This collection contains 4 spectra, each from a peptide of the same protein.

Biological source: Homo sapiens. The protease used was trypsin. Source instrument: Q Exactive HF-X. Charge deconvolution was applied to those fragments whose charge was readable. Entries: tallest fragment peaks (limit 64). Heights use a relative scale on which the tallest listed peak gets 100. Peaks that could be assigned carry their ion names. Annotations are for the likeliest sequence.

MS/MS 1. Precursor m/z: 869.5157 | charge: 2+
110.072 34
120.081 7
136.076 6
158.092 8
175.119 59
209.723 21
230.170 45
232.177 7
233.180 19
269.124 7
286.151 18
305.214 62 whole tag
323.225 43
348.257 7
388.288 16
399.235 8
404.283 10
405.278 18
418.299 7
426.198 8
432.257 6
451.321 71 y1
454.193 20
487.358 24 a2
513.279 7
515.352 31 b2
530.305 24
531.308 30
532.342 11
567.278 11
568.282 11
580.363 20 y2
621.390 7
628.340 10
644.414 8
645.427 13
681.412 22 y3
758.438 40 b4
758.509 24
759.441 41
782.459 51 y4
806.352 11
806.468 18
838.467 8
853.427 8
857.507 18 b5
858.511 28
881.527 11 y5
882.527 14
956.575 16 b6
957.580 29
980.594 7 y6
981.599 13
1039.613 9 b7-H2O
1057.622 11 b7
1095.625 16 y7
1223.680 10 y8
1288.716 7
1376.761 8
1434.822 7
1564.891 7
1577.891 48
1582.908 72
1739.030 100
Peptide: (tmtpro)-PLQDVVTTEK(tmtpro)
Conf.: secure, 99%

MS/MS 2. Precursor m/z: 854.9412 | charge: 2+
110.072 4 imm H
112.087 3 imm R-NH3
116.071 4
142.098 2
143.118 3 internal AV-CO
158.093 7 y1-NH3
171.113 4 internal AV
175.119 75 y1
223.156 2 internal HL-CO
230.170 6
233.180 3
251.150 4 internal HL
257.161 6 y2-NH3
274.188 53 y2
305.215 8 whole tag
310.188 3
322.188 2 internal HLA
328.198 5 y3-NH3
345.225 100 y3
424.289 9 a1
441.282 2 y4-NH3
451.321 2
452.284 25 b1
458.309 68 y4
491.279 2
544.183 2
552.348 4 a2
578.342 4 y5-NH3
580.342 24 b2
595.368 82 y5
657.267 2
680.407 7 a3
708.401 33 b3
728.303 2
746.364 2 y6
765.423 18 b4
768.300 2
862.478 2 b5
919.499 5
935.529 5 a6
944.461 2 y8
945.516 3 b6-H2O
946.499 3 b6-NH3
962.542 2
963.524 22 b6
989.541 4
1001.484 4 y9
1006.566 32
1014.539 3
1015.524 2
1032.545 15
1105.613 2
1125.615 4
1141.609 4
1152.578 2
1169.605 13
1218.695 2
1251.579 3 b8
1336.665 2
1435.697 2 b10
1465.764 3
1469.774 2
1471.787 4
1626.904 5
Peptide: (tmtpro)-FQQGPTC(triox)HLAVR
Conf.: probable, 90%

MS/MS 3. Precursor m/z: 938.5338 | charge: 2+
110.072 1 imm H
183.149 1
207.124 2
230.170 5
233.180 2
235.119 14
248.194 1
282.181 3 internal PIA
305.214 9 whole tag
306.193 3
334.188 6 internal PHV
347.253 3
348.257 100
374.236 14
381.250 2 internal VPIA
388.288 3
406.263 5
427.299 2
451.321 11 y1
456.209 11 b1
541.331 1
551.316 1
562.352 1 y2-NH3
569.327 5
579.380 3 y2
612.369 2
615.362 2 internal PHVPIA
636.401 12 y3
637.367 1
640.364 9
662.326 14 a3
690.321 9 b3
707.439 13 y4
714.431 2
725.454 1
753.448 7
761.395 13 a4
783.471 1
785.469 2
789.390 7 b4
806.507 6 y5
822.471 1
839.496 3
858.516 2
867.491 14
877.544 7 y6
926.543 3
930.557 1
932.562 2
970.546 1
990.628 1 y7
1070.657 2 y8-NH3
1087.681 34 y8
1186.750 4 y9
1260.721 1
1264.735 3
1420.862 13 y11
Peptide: (tmtpro)-C(triox)PHVPIAVAGQK(tmtpro)
Conf.: probable, 90%

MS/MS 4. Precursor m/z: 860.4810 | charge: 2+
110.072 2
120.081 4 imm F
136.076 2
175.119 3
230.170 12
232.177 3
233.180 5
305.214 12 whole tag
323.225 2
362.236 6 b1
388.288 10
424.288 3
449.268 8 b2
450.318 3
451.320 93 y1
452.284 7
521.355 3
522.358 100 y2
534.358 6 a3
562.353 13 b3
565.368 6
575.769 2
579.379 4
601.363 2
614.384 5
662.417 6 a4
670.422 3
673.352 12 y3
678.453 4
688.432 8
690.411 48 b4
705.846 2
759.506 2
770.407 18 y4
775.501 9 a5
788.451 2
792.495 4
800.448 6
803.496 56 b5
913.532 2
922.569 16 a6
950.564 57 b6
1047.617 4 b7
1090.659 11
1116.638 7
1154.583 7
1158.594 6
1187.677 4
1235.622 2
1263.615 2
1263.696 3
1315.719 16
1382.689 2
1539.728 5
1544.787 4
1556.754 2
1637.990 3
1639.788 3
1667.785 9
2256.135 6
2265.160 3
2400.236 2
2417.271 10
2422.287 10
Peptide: (tmtpro)-GSLQLFPC(triox)AK(tmtpro)
Conf.: probable, 90%

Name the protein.
Obscurin (OBSCN, Q5VST9).